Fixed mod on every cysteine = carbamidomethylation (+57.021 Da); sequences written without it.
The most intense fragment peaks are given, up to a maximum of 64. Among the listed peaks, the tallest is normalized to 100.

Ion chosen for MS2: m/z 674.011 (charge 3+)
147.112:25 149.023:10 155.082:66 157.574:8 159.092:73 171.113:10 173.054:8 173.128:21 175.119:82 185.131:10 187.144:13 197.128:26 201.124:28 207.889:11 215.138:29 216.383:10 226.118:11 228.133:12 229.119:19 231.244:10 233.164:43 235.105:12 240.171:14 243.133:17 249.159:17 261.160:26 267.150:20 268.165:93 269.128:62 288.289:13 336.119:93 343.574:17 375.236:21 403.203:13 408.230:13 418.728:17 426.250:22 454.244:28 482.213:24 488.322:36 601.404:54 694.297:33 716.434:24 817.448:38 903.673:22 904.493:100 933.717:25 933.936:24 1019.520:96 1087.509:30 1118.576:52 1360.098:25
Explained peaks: [(159.09, "W immonium"), (173.05, "b_2+"), (175.12, "y_1+"), (268.17, "int IPG"), (336.12, "b_3+"), (375.24, "y_3+"), (454.24, "int PGLW"), (488.32, "y_4+"), (601.40, "y_5+"), (716.43, "y_6+"), (904.49, "y_8+"), (1019.52, "y_9+")]
Top candidate: GDYIPGLWVDGMDILTVR (99%)
PTMs: none
Elemental formula: C92H142N22O27S
Calculated monoisotopic mass: 2019.0135 Da
Explained intensity: 44%
Backbone bonds with an ion: 9 of 17
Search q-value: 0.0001
Order taken from the database: G1-D2, I4-V9, G11-M12, T16-V17

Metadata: Sample from Schistosoma mansoni. The sample: material: male head; time: adult, 45 days after mouse infection; sex: male. The digestion used trypsin.